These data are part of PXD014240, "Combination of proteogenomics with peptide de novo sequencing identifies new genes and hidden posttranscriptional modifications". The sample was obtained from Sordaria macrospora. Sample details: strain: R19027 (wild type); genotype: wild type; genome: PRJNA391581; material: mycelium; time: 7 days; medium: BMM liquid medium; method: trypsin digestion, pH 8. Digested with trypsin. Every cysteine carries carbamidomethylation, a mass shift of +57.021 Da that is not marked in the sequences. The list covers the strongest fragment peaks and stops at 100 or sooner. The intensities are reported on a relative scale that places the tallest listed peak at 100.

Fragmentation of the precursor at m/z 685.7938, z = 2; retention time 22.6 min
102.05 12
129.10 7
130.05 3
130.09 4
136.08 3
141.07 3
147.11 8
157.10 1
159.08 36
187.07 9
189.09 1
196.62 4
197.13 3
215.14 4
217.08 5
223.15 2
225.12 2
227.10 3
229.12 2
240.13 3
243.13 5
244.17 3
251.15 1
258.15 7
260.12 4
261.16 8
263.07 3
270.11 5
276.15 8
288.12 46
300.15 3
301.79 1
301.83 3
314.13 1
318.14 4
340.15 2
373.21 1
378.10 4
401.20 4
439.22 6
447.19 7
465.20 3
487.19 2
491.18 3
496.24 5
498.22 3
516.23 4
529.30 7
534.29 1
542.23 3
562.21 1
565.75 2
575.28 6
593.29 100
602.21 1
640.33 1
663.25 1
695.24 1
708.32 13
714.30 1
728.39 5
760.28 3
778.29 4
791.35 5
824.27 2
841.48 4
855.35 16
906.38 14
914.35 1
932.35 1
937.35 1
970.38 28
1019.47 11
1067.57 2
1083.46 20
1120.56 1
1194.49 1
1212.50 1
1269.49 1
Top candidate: TGELDM(ox)DPGYEK (prob. 0.99)
Elemental formula: C57H87N13O24S | Calculated mass: 1369.5708 Da | Precursor error: +1.7 ppm | Matched intensity: 85% | Cleavages seen: 10 of 11 | Protein: Phospholipase/carboxylesterase/thioesterase domain-containing protein (SMACR_08347, A0A8S8ZPJ5) | Neutral mass: 1369.573 Da
Assigned peaks:
102.05 → imm E
129.10 → y(1)-H2O
130.09 → y(1)-NH3
136.08 → imm Y
141.07 → b(2)-H2O
147.11 → y(1)
159.08 → b(2)
187.07 → int(GE)
215.14 → int(EL-CO)
225.12 → int(EL-H2O)
229.12 → int(LD)
243.13 → int(EL)
258.15 → y(2)-H2O
260.12 → a(3)
263.07 → int(DM(ox))
270.11 → b(3)-H2O
276.15 → y(2)
288.12 → b(3)
300.15 → int(GEL)
318.14 → int(PGY)
378.10 → int(DM(ox)D)
401.20 → b(4)
439.22 → y(3)
447.19 → int(PGYE)
491.18 → int(LDM(ox)D)
496.24 → y(4)
498.22 → b(5)-H2O
516.23 → b(5)
542.23 → y(9)^2
575.28 → y(5)-H2O
593.29 → y(5)
708.32 → y(6)
714.30 → b(7)-CH4SO
760.28 → b(7)-H2O
778.29 → b(7)
791.35 → y(7)-CH4SO
855.35 → y(7)
906.38 → y(8)-CH4SO
914.35 → b(9)-H2O
932.35 → b(9)
970.38 → y(8)
1019.47 → y(9)-CH4SO
1083.46 → y(9)
1194.49 → y(10)-H2O
1212.50 → y(10)
Apparently also in the isolation window: SESPEIAQPSTPK [z=2] - b(2) 217.08, y(2) 244.17, y(5) 529.30, y(7) 728.39, y(8) 841.48, y(10) 1067.57